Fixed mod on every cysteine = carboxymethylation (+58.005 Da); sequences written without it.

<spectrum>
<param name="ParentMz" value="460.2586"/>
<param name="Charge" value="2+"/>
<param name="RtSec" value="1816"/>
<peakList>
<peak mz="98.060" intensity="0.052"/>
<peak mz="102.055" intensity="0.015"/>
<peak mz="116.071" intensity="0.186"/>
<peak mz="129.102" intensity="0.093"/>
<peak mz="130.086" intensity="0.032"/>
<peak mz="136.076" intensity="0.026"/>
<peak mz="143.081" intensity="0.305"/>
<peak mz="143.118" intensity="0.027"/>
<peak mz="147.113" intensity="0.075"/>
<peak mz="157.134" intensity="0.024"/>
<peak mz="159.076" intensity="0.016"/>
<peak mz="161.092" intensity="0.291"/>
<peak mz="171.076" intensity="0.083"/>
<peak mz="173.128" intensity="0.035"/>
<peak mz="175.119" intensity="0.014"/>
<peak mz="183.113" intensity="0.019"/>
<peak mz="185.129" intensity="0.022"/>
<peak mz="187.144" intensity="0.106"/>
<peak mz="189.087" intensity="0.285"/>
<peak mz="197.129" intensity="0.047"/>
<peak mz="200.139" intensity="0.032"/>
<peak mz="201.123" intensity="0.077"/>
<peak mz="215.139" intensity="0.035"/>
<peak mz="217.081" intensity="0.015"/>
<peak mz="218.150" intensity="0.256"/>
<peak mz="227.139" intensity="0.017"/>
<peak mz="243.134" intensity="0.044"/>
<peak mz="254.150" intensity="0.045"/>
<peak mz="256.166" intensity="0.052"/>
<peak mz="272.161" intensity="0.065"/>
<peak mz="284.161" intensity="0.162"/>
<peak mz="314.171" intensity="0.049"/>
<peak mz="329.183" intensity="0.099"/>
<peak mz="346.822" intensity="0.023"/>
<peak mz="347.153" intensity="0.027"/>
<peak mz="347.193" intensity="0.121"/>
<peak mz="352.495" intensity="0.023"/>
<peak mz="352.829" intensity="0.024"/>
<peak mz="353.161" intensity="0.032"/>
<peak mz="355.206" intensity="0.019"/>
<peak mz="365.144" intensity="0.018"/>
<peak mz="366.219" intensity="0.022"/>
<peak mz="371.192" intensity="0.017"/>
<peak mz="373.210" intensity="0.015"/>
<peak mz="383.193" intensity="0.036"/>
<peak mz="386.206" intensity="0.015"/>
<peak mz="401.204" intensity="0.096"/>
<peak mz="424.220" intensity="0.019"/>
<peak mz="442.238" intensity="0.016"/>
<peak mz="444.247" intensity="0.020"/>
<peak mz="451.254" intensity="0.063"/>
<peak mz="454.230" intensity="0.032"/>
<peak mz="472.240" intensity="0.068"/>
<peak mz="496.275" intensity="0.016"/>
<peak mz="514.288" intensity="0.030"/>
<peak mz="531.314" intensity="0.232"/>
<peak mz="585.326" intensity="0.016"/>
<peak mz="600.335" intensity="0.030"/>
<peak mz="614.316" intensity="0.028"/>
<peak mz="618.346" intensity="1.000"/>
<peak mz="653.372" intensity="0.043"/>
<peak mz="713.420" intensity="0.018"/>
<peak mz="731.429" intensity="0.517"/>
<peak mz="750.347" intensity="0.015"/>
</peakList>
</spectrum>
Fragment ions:
* 102.055 = immonium E
* 129.102 = y1-H2O
* 130.086 = y1-NH3
* 147.113 = y1
* 157.134 = int. AL-CO
* 159.076 = int. SA
* 161.092 = a2
* 171.076 = b2-H2O
* 185.129 = int. AL
* 187.144 = int. TI-CO
* 189.087 = b2
* 197.129 = int. TI-H2O
* 200.139 = y2-H2O
* 201.123 = y2-NH3
* 215.139 = int. TI
* 218.150 = y2
* 243.134 = int. LE
* 254.150 = int. ISA-H2O
* 272.161 = int. ISA
* 284.161 = b3-H2O
* 314.171 = int. ALE
* 329.183 = y3-H2O
* 347.193 = y3
* 366.219 = y7(2+)
* 371.192 = b4-H2O
* 373.210 = int. TISA
* 401.204 = int. SALE
* 451.254 = precursor-H2O(2+)
* 514.288 = y5-NH3
* 531.314 = y5
* 600.335 = y6-H2O
* 618.346 = y6
* 713.420 = y7-H2O
* 731.429 = y7
Candidates, best first: {"STISALEAK": "99%"}
Monoisotopic mass: 918.5022 Da
Mass error: +0.5 ppm
Share of listed intensity explained: 77%
Cleavages seen: 6 of 8

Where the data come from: In terms of species, the sample is from Sus scrofa. Digestion of the proteins employed trypsin. The measurements were made on Orbitrap Fusion.